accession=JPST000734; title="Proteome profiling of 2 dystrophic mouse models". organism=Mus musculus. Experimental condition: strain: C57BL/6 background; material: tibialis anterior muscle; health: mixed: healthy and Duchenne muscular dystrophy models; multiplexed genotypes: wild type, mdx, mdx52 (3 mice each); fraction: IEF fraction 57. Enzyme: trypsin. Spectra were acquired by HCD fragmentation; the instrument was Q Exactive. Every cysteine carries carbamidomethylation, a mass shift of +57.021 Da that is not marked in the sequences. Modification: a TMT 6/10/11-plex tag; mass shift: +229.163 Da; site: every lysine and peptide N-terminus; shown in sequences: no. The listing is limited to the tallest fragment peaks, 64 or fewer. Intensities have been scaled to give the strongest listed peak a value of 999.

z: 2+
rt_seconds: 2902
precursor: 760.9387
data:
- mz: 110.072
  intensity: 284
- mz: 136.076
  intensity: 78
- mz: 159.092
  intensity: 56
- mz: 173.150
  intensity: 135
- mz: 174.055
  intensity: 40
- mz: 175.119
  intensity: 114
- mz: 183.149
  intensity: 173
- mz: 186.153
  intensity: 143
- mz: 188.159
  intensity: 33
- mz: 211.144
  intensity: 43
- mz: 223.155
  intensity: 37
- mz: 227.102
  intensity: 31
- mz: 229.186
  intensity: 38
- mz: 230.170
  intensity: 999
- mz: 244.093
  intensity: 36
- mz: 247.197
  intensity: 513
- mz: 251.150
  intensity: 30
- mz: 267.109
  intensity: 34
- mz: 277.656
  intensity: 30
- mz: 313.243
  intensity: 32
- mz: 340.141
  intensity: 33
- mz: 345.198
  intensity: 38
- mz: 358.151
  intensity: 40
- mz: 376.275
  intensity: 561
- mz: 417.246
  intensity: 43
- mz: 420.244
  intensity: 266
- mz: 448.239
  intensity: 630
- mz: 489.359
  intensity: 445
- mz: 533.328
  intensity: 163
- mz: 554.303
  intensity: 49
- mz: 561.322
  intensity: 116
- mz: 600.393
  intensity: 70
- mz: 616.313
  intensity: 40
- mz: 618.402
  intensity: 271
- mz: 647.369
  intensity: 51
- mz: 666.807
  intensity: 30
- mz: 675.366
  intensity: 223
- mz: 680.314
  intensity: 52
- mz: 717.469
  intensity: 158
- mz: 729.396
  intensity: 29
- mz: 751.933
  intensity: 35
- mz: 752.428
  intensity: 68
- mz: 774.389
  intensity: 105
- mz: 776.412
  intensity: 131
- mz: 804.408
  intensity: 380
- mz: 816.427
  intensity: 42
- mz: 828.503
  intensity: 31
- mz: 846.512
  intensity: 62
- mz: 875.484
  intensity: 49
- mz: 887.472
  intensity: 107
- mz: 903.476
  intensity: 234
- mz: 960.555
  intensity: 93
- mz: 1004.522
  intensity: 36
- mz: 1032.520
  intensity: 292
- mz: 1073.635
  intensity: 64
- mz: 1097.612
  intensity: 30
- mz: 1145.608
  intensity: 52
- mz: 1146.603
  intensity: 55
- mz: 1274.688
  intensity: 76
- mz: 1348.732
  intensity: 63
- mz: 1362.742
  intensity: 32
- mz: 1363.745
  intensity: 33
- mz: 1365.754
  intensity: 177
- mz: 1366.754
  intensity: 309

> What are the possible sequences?
W[Dioxidation]LNEVELK, good, 90%

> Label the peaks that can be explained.
- 230.170: intact tag
- 448.239: b1
- 376.275: y1
- 489.359: y2
- 804.408: b4
- 1032.520: b6
- 618.402: y3
- 420.244: a1
- 903.476: b5
- 675.366: b3
- 533.328: a2
- 717.469: y4
- 776.412: a4
- 561.322: b2
- 960.555: y6
- 600.393: y3-H2O
- 752.428: prec-NH3^2+
- 1073.635: y7
- 846.512: y5
- 159.092: Imm-W
- 1146.603: b7 iso1
- 1145.608: b7
- 647.369: a3
- 875.484: a5
- 1004.522: a6
- 244.093: internal NE
- 751.933: prec-H2O^2+
- 828.503: y5-H2O